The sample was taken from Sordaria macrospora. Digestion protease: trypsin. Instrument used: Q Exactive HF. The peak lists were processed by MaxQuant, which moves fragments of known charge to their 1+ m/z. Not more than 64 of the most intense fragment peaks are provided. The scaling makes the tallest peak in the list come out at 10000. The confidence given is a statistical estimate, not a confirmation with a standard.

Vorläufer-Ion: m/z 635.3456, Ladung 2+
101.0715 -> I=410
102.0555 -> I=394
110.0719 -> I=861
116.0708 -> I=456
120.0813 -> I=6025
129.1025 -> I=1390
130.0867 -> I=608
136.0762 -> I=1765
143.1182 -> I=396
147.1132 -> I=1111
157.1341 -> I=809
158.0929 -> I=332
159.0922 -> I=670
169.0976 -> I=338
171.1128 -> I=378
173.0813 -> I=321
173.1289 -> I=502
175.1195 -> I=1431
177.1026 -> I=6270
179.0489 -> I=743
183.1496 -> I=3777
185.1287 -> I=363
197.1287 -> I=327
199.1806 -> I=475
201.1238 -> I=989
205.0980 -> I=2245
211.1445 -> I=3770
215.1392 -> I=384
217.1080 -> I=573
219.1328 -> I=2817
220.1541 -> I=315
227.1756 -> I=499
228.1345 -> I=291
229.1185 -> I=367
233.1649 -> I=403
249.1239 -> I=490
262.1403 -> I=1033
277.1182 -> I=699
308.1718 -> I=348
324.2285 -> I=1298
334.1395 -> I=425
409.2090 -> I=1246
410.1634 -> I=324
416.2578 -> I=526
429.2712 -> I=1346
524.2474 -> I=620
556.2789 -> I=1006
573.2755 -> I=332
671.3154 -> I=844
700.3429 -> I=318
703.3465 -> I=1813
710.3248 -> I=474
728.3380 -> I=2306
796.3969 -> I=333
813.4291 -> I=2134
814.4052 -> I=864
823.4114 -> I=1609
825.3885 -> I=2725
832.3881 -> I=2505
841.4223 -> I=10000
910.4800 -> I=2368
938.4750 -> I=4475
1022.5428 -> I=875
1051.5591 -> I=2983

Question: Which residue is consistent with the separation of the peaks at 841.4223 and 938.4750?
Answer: The gap amounts to 97.0527; the matching residue is proline (P) at residue mass 97.0528.

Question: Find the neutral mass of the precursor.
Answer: The calculation (m/z − 1.00728) × 2 returns 1268.677 Da.

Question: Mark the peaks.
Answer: 219.1328 = y_2 +LS, 429.2712 = y_4 +PI, 171.1128 = b_2 +LG, 308.1718 = b_3 +H, 524.2474 = b_5 +SE, 671.3154 = b_6 +F, 728.3380 = b_7 +G, 841.4223 = b_8 +L, 938.4750 = b_9 +P, 1051.5591 = b_10 +I, 201.1238 = y_2-18, 710.3248 = b_7-18, 823.4114 = b_8-18, 143.1182 = a_2, 700.3429 = a_7, 813.4291 = a_8, 910.4800 = a_9, 177.1026 = int FG-28, 183.1496 = int LP-28, 199.1806 = int IL-28, 205.0980 = int FG, 211.1445 = int LP, 227.1756 = int IL, 249.1239 = int EF-28, 277.1182 = int EF, 324.2285 = int LPI, 334.1395 = int EFG, 102.0555 = immonium E, 110.0719 = immonium H, 120.0813 = immonium F

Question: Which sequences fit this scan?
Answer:
1. LGHSEFGLPILS: very high, 99%

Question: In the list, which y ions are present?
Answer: y2 and y4.

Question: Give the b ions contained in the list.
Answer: b2, b3, b5, b6, b7, b8, b9 and b10.

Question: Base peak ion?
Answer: m/z 841.4223 is b_8: the first 8 residues (LGHSEFGL), charge 1+.